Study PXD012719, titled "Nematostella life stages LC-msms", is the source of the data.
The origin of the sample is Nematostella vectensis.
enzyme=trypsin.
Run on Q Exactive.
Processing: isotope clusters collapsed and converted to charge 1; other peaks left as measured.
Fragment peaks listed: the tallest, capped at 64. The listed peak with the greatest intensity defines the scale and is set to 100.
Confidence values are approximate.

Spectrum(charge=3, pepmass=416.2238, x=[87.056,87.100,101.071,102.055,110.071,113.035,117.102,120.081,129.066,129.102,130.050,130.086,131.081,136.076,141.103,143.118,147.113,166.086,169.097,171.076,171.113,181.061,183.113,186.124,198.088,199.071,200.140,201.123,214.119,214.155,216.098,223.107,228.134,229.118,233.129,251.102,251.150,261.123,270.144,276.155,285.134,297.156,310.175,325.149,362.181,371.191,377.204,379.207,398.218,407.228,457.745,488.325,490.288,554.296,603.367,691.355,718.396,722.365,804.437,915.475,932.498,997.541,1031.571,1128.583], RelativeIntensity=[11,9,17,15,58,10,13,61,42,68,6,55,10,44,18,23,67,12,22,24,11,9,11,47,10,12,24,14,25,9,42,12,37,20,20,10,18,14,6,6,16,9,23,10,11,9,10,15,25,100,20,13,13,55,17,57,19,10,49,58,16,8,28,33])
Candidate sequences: {"TNVQLHFPYK": "near certain, 99%"}
Formula: C59H87N15O15
Calculated monoisotopic mass: 1245.6506 Da
Explained intensity: 71%
Cleavages seen: 8 of 9
Protein: CLIC N-terminal domain-containing protein (NEMVEDRAFT_v1g242968, A7S5C0)
Protein positions: 54-63
Measured neutral mass: 1245.650 Da
What each peak is: imm(N) (87.056), imm(Q) (101.071), imm(H) (110.071), imm(F) (120.081), y1-H2O (129.102), y1-NH3 (130.086), imm(Y) (136.076), y1 (147.113), internal-NV-CO (186.124), b2-H2O (198.088), b2-NH3 (199.071), internal-VQ-CO (200.140), internal-NV (214.119), b2 (216.098), internal-VQ (228.134), internal-PY-CO (233.129), internal-LH (251.150), internal-PY (261.123), internal-HF (285.134), b3-H2O (297.156), y2 (310.175), internal-QLH (379.207), internal-LHF (398.218), y3 (407.228), y4 (554.296), y5 (691.355), y6 (804.437), y7-NH3 (915.475), y7 (932.498), y8 (1031.571), y9-NH3 (1128.583)